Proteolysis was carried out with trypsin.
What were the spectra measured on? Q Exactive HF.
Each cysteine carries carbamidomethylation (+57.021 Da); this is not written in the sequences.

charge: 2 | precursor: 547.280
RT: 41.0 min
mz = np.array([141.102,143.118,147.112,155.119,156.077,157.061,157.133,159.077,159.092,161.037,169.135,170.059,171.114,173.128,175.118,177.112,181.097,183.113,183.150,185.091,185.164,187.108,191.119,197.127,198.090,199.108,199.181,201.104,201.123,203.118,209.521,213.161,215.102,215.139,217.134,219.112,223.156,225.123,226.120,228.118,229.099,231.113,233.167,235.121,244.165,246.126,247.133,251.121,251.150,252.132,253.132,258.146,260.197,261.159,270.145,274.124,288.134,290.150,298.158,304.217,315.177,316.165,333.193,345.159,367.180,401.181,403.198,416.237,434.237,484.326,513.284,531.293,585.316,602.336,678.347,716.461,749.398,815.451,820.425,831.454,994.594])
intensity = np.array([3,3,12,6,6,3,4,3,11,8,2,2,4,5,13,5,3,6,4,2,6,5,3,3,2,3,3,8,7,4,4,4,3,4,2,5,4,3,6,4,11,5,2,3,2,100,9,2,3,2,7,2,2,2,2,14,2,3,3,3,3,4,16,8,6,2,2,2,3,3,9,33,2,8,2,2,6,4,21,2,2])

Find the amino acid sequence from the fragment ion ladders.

From precursor m/z 547.280 and charge 2+, the neutral mass comes to 1092.545 Da.

From the C-terminus, the y series, with water plus one proton (19.018) as its origin:
y1 147.112: +128.094 = K
y2 333.193: +186.081 = W
y3 434.237: +101.044 = T
y4 531.293: +97.056 = P
y5 602.336: +71.043 = A
y6 749.398: +147.062 = F
y7 820.425: +71.027 = A
Difference between MH+ and the last y ion: 273.13 = a gap that may be C(+57.02) + L/I, or S + W (this step gives no order)

b ladder (N-terminus first), start = proton (1.007):
b2 274.124: +273.117 = a gap that may be C(+57.02) + L/I, or S + W (this step gives no order)
b3 345.159: +71.035 = A

Putting the steps together: [273.117 Da]AFAPTWK. This is not a full sequence.

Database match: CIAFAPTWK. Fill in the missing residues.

Gap 273.117 -> C[Carbamidomethyl]I (273.115)
The peptide's calculated mass is 1092.543 Da.

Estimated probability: 99%
Fragment assignments: y(1) 147.112; imm. W 159.092; int PT-CO 171.114; int PT-H2O 181.097; int AF-CO 191.119; int PT 199.108; int AF 219.112; a(2) 246.126; int APT 270.145; b(2) 274.124; int TW 288.134; int AFA 290.150; y(2)-NH3 316.165; y(2) 333.193; b(3) 345.159; y(3)-H2O 416.237; y(3) 434.237; y(4)-H2O 513.284; y(4) 531.293; y(5) 602.336; y(6) 749.398; y(7) 820.425